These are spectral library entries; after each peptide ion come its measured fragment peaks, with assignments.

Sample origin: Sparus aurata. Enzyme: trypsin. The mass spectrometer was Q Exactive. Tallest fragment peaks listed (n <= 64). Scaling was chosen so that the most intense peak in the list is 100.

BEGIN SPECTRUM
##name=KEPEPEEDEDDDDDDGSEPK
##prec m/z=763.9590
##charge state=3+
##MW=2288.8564
|| mz || RA || Annotation ||
|| 196.450 || 45 ||  ||
|| 200.862 || 21 ||  ||
|| 227.101 || 92 ||  ||
|| 240.133 || 48 || b2-H2O ||
|| 244.164 || 100 || y2 ||
|| 245.074 || 28 ||  ||
|| 253.947 || 20 ||  ||
|| 258.143 || 35 || b2 ||
|| 281.456 || 19 ||  ||
|| 282.891 || 45 ||  ||
|| 327.130 || 20 ||  ||
|| 356.142 || 38 || internal EPE ||
|| 384.798 || 22 ||  ||
|| 397.027 || 18 ||  ||
|| 442.025 || 34 ||  ||
|| 471.169 || 58 || internal PEED ||
|| 484.238 || 76 || b4 ||
|| 485.129 || 24 ||  ||
|| 496.460 || 20 ||  ||
|| 517.257 || 23 || y5 ||
|| 530.017 || 25 ||  ||
|| 602.762 || 24 ||  ||
|| 630.987 || 21 ||  ||
|| 632.284 || 25 || y6 ||
|| 706.337 || 35 ||  ||
|| 710.328 || 36 || b6 ||
|| 747.310 || 47 || y7 ||
|| 785.784 || 40 ||  ||
|| 785.845 || 42 ||  ||
|| 862.331 || 44 || y8 ||
|| 978.369 || 27 ||  ||
|| 986.476 || 31 ||  ||
|| 1084.455 || 28 ||  ||
|| 1092.385 || 29 || y10 ||
|| 1189.405 || 28 || y11-H2O ||
|| 1207.422 || 26 || y11 ||
|| 1208.418 || 32 || y11 iso1 ||
|| 1504.899 || 26 ||  ||
|| 1606.897 || 30 ||  ||
|| 2105.002 || 26 ||  ||
END SPECTRUM
Confidence: 0.99

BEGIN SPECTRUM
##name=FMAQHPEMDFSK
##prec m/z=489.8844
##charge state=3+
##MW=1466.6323
|| mz || RA || Annotation ||
|| 102.055 || 6 || immonium E ||
|| 104.053 || 8 || immonium M ||
|| 110.071 || 46 || immonium H ||
|| 120.081 || 100 || immonium F ||
|| 129.102 || 29 || y1-H2O ||
|| 130.086 || 21 || y1-NH3 ||
|| 131.117 || 5 ||  ||
|| 136.075 || 12 ||  ||
|| 143.117 || 13 ||  ||
|| 147.112 || 31 || y1 ||
|| 158.097 || 4 ||  ||
|| 159.091 || 8 ||  ||
|| 173.128 || 5 ||  ||
|| 175.118 || 13 ||  ||
|| 183.148 || 16 ||  ||
|| 196.144 || 5 ||  ||
|| 197.128 || 5 ||  ||
|| 199.180 || 39 ||  ||
|| 201.123 || 5 ||  ||
|| 202.081 || 7 ||  ||
|| 203.117 || 40 ||  ||
|| 211.143 || 8 ||  ||
|| 214.154 || 6 ||  ||
|| 225.097 || 9 ||  ||
|| 227.102 || 4 ||  ||
|| 227.174 || 11 ||  ||
|| 232.140 || 4 ||  ||
|| 234.144 || 8 || y2 ||
|| 242.149 || 12 ||  ||
|| 246.155 || 15 ||  ||
|| 249.097 || 4 ||  ||
|| 251.120 || 20 || a2 ||
|| 258.144 || 4 ||  ||
|| 310.174 || 4 ||  ||
|| 319.150 || 6 ||  ||
|| 337.161 || 7 || internal AQH ||
|| 381.211 || 8 || y3 ||
|| 431.736 || 4 ||  ||
|| 432.237 || 31 ||  ||
|| 448.222 || 5 ||  ||
|| 457.226 || 11 ||  ||
|| 473.168 || 5 || internal PEMD ||
|| 495.719 || 7 || y8^2 ||
|| 500.742 || 7 ||  ||
|| 502.323 || 4 ||  ||
|| 557.284 || 6 ||  ||
|| 576.271 || 10 ||  ||
|| 595.265 || 4 || y10^2 ||
|| 603.796 || 6 ||  ||
|| 612.307 || 14 ||  ||
|| 612.802 || 22 ||  ||
|| 621.312 || 4 ||  ||
|| 653.330 || 7 ||  ||
|| 677.854 || 7 ||  ||
|| 689.354 || 9 ||  ||
|| 765.412 || 4 ||  ||
|| 766.414 || 13 ||  ||
|| 776.386 || 24 ||  ||
|| 778.434 || 7 ||  ||
|| 853.372 || 25 || y7 ||
|| 863.466 || 11 ||  ||
|| 913.444 || 7 ||  ||
|| 1000.477 || 14 ||  ||
|| 1113.558 || 4 ||  ||
END SPECTRUM
Confidence: 0.99

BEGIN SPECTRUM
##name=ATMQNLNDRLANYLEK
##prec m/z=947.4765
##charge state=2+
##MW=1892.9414
|| mz || RA || Annotation ||
|| 136.075 || 61 || immonium Y ||
|| 144.329 || 19 ||  ||
|| 147.112 || 71 || y1 ||
|| 159.076 || 15 ||  ||
|| 169.096 || 21 ||  ||
|| 173.055 || 28 ||  ||
|| 173.091 || 16 || b2 ||
|| 175.118 || 18 ||  ||
|| 187.070 || 28 ||  ||
|| 201.122 || 41 ||  ||
|| 215.138 || 20 ||  ||
|| 226.117 || 20 ||  ||
|| 229.117 || 23 ||  ||
|| 230.076 || 100 ||  ||
|| 231.059 || 15 ||  ||
|| 240.133 || 30 ||  ||
|| 245.076 || 14 ||  ||
|| 247.128 || 27 ||  ||
|| 258.144 || 62 || y2-H2O ||
|| 260.105 || 22 ||  ||
|| 276.154 || 48 || y2 ||
|| 278.113 || 19 ||  ||
|| 282.886 || 18 ||  ||
|| 301.113 || 26 ||  ||
|| 302.097 || 40 ||  ||
|| 321.157 || 21 ||  ||
|| 341.144 || 21 ||  ||
|| 389.238 || 31 || y3 ||
|| 442.025 || 17 ||  ||
|| 456.171 || 22 ||  ||
|| 659.314 || 18 || b6 ||
|| 666.344 || 16 || y5 ||
|| 671.829 || 19 || b12^2 ||
|| 700.237 || 15 ||  ||
|| 701.242 || 16 ||  ||
|| 730.853 || 15 ||  ||
|| 739.363 || 15 ||  ||
|| 753.357 || 15 || b13^2 ||
|| 785.791 || 17 ||  ||
|| 815.268 || 26 ||  ||
|| 817.275 || 20 ||  ||
|| 938.474 || 27 || parent-H2O^2 ||
|| 938.959 || 38 || parent-NH3^2 ||
|| 1006.563 || 17 || y8 ||
|| 1007.566 || 22 ||  ||
|| 1043.373 || 17 ||  ||
|| 1044.375 || 30 ||  ||
|| 1157.568 || 18 || b10 ||
|| 1228.606 || 14 || b11 ||
|| 1229.602 || 21 ||  ||
|| 1230.446 || 18 ||  ||
|| 1235.630 || 23 || y10 ||
|| 1342.644 || 29 || b12 ||
|| 1345.481 || 18 ||  ||
|| 1346.481 || 38 ||  ||
|| 1446.711 || 15 ||  ||
|| 1463.763 || 22 ||  ||
|| 1477.712 || 25 || a13 ||
|| 1505.709 || 25 || b13 ||
|| 1590.803 || 23 || y13 ||
|| 1618.786 || 32 || b14 ||
|| 1747.847 || 18 || b15 ||
|| 1748.837 || 26 || b15 iso1 ||
|| 1768.109 || 16 ||  ||
END SPECTRUM
Confidence: 0.99

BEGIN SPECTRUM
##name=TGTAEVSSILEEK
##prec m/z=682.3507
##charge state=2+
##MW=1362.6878
|| mz || RA || Annotation ||
|| 101.070 || 8 ||  ||
|| 102.055 || 9 || immonium E ||
|| 127.086 || 5 ||  ||
|| 129.102 || 14 || y1-H2O ||
|| 130.086 || 9 || y1-NH3 ||
|| 131.081 || 12 || a2 ||
|| 145.096 || 18 || internal TA-CO ||
|| 147.112 || 18 || y1 ||
|| 155.081 || 13 || internal TA-H2O ||
|| 159.076 || 47 || b2 ||
|| 173.091 || 27 || internal TA ||
|| 201.086 || 17 || internal AE ||
|| 201.122 || 7 || internal SI ||
|| 212.102 || 9 ||  ||
|| 214.117 || 19 ||  ||
|| 215.102 || 5 ||  ||
|| 216.097 || 9 ||  ||
|| 232.128 || 8 || a3 ||
|| 240.133 || 5 ||  ||
|| 241.128 || 7 ||  ||
|| 242.112 || 46 || b3-H2O ||
|| 243.133 || 7 || internal LE ||
|| 251.149 || 10 ||  ||
|| 258.143 || 18 || y2-H2O ||
|| 260.123 || 43 || b3 ||
|| 270.143 || 9 || internal SSI-H2O ||
|| 276.154 || 26 || y2 ||
|| 284.122 || 14 || internal TAE-H2O ||
|| 285.154 || 18 ||  ||
|| 286.102 || 8 ||  ||
|| 287.133 || 5 ||  ||
|| 288.153 || 8 || internal SSI ||
|| 300.154 || 6 || internal AEV ||
|| 302.133 || 15 || internal TAE ||
|| 313.149 || 33 || b4-H2O ||
|| 331.159 || 12 || b4 ||
|| 350.217 || 5 ||  ||
|| 359.153 || 5 || internal GTAE ||
|| 372.174 || 5 || internal LEE ||
|| 385.169 || 9 ||  ||
|| 387.185 || 24 || y3-H2O ||
|| 401.237 || 7 || internal SSIL ||
|| 405.196 || 23 || y3 ||
|| 424.180 || 9 ||  ||
|| 442.191 || 25 || b5-H2O ||
|| 460.201 || 16 || b5 ||
|| 498.252 || 6 ||  ||
|| 518.279 || 39 || y4 ||
|| 530.279 || 7 ||  ||
|| 541.259 || 8 || b6-H2O ||
|| 594.308 || 9 || y11-H2O^2 ||
|| 631.363 || 10 || y5 ||
|| 673.342 || 7 || parent-H2O^2 ||
|| 718.394 || 25 || y6 ||
|| 751.297 || 7 ||  ||
|| 795.358 || 11 ||  ||
|| 805.425 || 100 || y7 ||
|| 850.366 || 12 ||  ||
|| 904.493 || 74 || y8 ||
|| 963.450 || 12 ||  ||
|| 1015.524 || 11 || y9-H2O ||
|| 1033.535 || 52 || y9 ||
|| 1104.571 || 34 || y10 ||
|| 1205.620 || 5 || y11 ||
END SPECTRUM
Confidence: 0.99

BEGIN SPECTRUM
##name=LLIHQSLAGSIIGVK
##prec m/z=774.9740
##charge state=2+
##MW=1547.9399
|| mz || RA || Annotation ||
|| 110.071 || 76 || immonium H ||
|| 120.081 || 59 ||  ||
|| 127.086 || 15 ||  ||
|| 129.102 || 65 || y1-H2O ||
|| 130.086 || 34 || y1-NH3 ||
|| 136.075 || 100 ||  ||
|| 141.101 || 13 ||  ||
|| 143.117 || 12 ||  ||
|| 144.330 || 10 ||  ||
|| 147.112 || 78 || y1 ||
|| 155.081 || 14 ||  ||
|| 159.091 || 14 ||  ||
|| 169.097 || 35 ||  ||
|| 169.133 || 52 ||  ||
|| 171.112 || 12 ||  ||
|| 173.091 || 10 ||  ||
|| 175.118 || 28 ||  ||
|| 183.149 || 16 ||  ||
|| 185.091 || 15 ||  ||
|| 185.164 || 14 ||  ||
|| 186.123 || 20 ||  ||
|| 187.143 || 12 ||  ||
|| 197.128 || 42 ||  ||
|| 199.107 || 13 ||  ||
|| 199.180 || 24 || a2 ||
|| 200.138 || 12 ||  ||
|| 201.122 || 20 ||  ||
|| 211.143 || 11 ||  ||
|| 215.138 || 18 ||  ||
|| 216.097 || 13 || internal AGS ||
|| 217.081 || 11 ||  ||
|| 227.174 || 22 || b2 ||
|| 228.133 || 11 ||  ||
|| 229.117 || 10 ||  ||
|| 235.118 || 12 ||  ||
|| 240.133 || 21 ||  ||
|| 243.133 || 12 ||  ||
|| 244.164 || 11 ||  ||
|| 251.149 || 15 ||  ||
|| 260.196 || 12 ||  ||
|| 266.124 || 15 ||  ||
|| 268.164 || 16 ||  ||
|| 284.159 || 12 ||  ||
|| 303.201 || 17 || y3 ||
|| 357.248 || 50 ||  ||
|| 416.285 || 10 || y4 ||
|| 419.772 || 19 ||  ||
|| 428.286 || 11 ||  ||
|| 449.323 || 9 || a4 ||
|| 477.318 || 10 || b4 ||
|| 529.334 || 13 ||  ||
|| 605.344 || 37 || y12^2 ||
|| 642.326 || 11 ||  ||
|| 642.415 || 27 ||  ||
|| 673.423 || 12 || y7 ||
|| 743.397 || 11 ||  ||
|| 744.461 || 10 || y8 ||
|| 745.387 || 11 ||  ||
|| 827.403 || 13 ||  ||
|| 828.351 || 24 ||  ||
|| 838.538 || 38 ||  ||
|| 944.574 || 32 || y10 ||
|| 1072.630 || 25 || y11 ||
|| 1191.545 || 10 ||  ||
END SPECTRUM
Confidence: 0.99